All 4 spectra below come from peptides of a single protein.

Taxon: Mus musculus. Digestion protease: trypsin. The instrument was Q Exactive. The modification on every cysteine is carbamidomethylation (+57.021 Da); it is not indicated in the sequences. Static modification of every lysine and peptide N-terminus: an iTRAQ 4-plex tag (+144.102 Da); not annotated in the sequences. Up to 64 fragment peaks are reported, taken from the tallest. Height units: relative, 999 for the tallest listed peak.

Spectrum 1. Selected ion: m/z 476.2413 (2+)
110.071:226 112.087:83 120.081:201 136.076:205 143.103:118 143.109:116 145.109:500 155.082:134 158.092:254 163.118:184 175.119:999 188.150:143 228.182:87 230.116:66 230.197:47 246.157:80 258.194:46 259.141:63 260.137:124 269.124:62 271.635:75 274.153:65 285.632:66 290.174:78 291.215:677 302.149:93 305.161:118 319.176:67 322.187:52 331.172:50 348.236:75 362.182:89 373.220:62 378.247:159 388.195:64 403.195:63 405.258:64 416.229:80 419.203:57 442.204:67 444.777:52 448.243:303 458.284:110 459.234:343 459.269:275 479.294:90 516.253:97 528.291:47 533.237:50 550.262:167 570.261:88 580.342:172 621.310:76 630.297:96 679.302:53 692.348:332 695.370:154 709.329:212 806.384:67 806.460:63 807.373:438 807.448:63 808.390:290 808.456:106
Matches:
1. DAGQNFR	confident, 99%
Assignments:
112.09 R-NH3 immonium
120.08 F immonium
145.11 cleaved tag
158.09 y1-NH3
175.12 y1
260.14 b1
305.16 y2-NH3
322.19 y2
331.17 b2
388.20 b3
419.20 y3-NH3
516.25 b4
621.31 y5
630.30 b5
692.35 y6

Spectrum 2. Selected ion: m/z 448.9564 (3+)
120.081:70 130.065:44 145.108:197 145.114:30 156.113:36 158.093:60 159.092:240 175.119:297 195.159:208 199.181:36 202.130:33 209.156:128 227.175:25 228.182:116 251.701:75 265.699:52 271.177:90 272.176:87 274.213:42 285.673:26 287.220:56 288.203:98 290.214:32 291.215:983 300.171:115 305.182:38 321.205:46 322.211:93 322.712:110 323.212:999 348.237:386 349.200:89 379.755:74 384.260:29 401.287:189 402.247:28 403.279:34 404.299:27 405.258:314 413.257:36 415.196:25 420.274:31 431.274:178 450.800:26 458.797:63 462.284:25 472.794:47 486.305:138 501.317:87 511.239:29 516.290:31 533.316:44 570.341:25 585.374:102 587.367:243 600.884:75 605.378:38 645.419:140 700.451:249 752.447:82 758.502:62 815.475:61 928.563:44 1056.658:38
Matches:
1. KLDLWILR	confident, 99%
Assignments:
145.11 cleaved tag
158.09 y1-NH3
159.09 W immonium
175.12 y1
199.18 internal IL-CO
209.16 b1^2
227.18 internal IL
265.70 b2^2
271.18 y2-NH3
272.18 internal LW-CO
285.67 y4-NH3^2
288.20 y2
300.17 internal LW
323.21 b3^2
379.76 b4^2
384.26 y3-NH3
401.29 y3
413.26 internal LWI
415.20 internal DLW
472.79 b5^2
570.34 y4-NH3
587.37 y4
645.42 b3
700.45 y5
758.50 b4
815.48 y6
928.56 y7

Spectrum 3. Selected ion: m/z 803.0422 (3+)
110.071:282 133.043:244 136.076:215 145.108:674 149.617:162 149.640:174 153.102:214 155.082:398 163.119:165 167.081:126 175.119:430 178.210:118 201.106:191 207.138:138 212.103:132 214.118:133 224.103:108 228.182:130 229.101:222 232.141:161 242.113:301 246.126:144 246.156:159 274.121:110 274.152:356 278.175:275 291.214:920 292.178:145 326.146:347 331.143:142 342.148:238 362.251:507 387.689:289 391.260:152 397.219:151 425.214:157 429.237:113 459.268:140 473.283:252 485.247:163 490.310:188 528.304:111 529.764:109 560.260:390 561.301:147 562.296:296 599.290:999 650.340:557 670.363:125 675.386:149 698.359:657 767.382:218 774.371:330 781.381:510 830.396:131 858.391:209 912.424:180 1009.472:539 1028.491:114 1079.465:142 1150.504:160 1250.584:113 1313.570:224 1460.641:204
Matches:
1. EPNNVCLGEPGSPMMCQAK	confident, 99%
Assignments:
133.04 C(cam) immonium
145.11 cleaved tag
155.08 internal PG
201.11 internal PM-CO
212.10 internal PN
214.12 internal NV
224.10 internal PGS-H2O
229.10 internal PM
242.11 internal PGS
246.13 internal CL-CO
246.16 a1
274.12 internal CL
274.15 b1
291.21 y1
326.15 internal PNN
331.14 internal CLG
362.25 y2
425.21 internal PNNV
473.28 y3-NH3
485.25 b3
490.31 y3
599.29 b4
650.34 y4
670.36 a5
698.36 b5
781.38 y5
830.40 a6
858.39 b6
912.42 y6
1009.47 y7
1028.49 b8
1250.58 y10

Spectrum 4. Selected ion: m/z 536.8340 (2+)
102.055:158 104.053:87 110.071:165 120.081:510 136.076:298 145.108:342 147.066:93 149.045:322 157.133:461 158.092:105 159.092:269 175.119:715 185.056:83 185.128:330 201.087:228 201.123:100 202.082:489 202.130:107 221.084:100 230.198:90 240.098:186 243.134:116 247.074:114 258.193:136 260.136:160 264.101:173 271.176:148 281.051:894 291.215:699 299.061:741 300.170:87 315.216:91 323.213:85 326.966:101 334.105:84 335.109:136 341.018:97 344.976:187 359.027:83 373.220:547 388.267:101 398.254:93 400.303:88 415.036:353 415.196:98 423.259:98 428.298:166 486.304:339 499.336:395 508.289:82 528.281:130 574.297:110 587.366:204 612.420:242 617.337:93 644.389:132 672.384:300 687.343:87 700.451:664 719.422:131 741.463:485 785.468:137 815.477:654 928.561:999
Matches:
1. LDLWILR	confident, 99%
Assignments:
145.11 cleaved tag
158.09 y1-NH3
159.09 W immonium
175.12 y1
230.20 a1
258.19 b1
271.18 y2-NH3
373.22 b2
415.20 internal DLW
486.30 b3
528.28 internal DLWI
587.37 y4
644.39 a4
672.38 b4
700.45 y5
785.47 b5
815.48 y6

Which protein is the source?
Inactive serine protease 54 (Prss54, Q7M756).

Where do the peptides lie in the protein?
EPNNVCLGEPGSPMMCQAK (201-219), KLDLWILR (220-227), LDLWILR (221-227), DAGQNFR (318-324).

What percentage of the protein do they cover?
They cover 34 of 383 residues (9%).